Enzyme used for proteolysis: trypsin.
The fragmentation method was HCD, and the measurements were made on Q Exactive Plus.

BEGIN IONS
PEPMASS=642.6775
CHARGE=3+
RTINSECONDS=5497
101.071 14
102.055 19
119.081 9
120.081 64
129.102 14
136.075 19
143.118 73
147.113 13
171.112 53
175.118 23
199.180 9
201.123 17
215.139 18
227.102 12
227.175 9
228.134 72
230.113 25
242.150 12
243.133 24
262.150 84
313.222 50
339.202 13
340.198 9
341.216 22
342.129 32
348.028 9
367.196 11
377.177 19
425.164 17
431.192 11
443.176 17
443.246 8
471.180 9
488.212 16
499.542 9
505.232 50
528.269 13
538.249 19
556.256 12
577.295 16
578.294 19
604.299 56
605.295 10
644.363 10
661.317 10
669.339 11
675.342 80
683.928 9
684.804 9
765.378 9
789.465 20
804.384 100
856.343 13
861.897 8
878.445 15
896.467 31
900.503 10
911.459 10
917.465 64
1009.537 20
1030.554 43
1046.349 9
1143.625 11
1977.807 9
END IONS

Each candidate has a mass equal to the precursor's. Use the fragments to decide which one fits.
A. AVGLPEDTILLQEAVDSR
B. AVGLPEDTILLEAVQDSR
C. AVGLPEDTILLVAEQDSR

B; AVGLPEDTILLEAVQDSR.

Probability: 99%
Fragment ions:
804.38 y7
262.15 y2
675.34 y6
143.12 a2
228.13 b3
917.47 y8
604.30 y5
171.11 b2
313.22 a4
505.23 y4
1030.55 y9
342.13 int PED
896.47 b9
243.13 int LE
175.12 y1
341.22 b4
1009.54 b10
377.18 y3
102.06 imm(E)
215.14 int TI
443.18 int PEDT
488.21 y4-NH3
878.45 y16^2
101.07 imm(Q)
227.10 int PE
556.26 int PEDTI
669.34 int PEDTIL
1143.63 y10
199.18 int IL-CO
227.18 int IL
765.38 b8-H2O
443.25 int DTIL